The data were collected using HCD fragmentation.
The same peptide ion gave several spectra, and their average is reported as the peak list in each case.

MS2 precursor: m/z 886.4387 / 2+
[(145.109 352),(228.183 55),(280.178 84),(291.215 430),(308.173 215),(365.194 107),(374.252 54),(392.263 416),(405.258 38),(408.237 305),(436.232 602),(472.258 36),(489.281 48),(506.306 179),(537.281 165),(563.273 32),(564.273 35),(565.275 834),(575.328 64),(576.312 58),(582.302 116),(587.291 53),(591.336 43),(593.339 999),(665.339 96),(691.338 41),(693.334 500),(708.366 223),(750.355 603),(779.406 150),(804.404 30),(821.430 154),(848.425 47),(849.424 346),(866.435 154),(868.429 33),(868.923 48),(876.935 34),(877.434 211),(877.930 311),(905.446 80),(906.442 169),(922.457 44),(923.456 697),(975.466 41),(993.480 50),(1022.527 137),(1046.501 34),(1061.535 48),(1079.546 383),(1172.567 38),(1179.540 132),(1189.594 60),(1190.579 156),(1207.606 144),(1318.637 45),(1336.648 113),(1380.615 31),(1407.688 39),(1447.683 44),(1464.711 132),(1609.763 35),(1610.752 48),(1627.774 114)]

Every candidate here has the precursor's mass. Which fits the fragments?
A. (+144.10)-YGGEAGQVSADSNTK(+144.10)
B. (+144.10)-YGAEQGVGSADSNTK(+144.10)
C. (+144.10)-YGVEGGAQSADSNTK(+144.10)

Candidate B. How many b and y ions match? 15 for A, 25 for B and 15 for C.

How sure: high, 99%
Assignments:
291.215 → y1
392.263 → y2
506.306 → y3
593.339 → y4
708.366 → y5
779.406 → y6
866.435 → y7
923.456 → y8
1022.527 → y9
1079.546 → y10
1207.606 → y11
1336.648 → y12
1407.688 → y13
1464.711 → y14
308.173 → b1
365.194 → b2
436.232 → b3
565.275 → b4
693.334 → b5
750.355 → b6
849.424 → b7
906.442 → b8
993.480 → b9
1179.540 → b11
1380.615 → b13
374.252 → y2-H2O
489.281 → y3-NH3
575.328 → y4-H2O
576.312 → y4-NH3
691.338 → y5-NH3
848.425 → y7-H2O
905.446 → y8-H2O
1061.535 → y10-H2O
1189.594 → y11-H2O
1190.579 → y11-NH3
1318.637 → y12-H2O
1447.683 → y14-NH3
975.466 → b9-H2O
1046.501 → b10-H2O
280.178 → a1
408.237 → a3
537.281 → a4
665.339 → a5
821.430 → a7
877.434 → parent-H2O^2
877.930 → parent-NH3^2
145.109 → whole tag